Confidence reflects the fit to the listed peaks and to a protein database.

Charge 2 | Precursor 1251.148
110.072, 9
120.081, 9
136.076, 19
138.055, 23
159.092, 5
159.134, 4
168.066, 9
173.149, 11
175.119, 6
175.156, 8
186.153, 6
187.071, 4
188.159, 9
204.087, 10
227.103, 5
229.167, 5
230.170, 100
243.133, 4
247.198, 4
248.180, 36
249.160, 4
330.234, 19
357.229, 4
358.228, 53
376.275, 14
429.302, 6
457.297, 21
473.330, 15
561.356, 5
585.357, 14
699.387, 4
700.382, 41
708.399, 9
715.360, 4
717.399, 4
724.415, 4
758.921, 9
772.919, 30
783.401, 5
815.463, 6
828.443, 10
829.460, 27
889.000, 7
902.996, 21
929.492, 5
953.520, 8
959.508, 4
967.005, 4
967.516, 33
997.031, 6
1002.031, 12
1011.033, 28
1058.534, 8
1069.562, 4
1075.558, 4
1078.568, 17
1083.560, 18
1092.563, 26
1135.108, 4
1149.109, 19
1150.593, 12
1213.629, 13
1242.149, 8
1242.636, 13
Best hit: [TMT6plex]-QVQDQTEK[TMT6plex]ELFESYIEG
Estimated confidence: near certain
PTMs: a TMT 6/10/11-plex tag on the N-terminus and a TMT 6/10/11-plex tag on K8
Calculated mass: 2500.2739 Da
Cleavages seen: 16 of 16
Source protein: Prothrombin (F2, P00735)
Order not shown by the fragments: none
Labelled peaks: 120.081: imm F; 136.076: imm Y; 187.071: y2-H2O; 230.170: tag ion; 243.133: internal-EL; 330.234: a1; 358.228: b1; 429.302: a2; 457.297: b2; 585.357: b3; 699.387: b8-H2O++; 700.382: b4; 708.399: b8++; 717.399: internal-TEK[TMT6plex]E; 772.919: b9++; 828.443: b5; 829.460: b10++; 902.996: b11++; 929.492: b6; 967.516: b12++; 1002.031: b13-H2O++; 1011.033: b13++; 1058.534: b7; 1083.560: b14-H2O++; 1092.563: b14++; 1149.109: b15++; 1213.629: b16++; 1242.149: prec-H2O++; 1242.636: prec-NH3++

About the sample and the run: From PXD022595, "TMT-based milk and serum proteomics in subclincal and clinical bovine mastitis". Species sampled: Bos taurus. BCA protein assay; 35 µg protein reduced (DTT), alkylated (IAA), acetone-precipitated, trypsin-digested; TMT sixplex labelling with pooled internal standard; DDA LC-MS/MS on Q Exactive. Sample conditions: material: serum. Digestion was done with trypsin. The mass spectrometer was Q Exactive.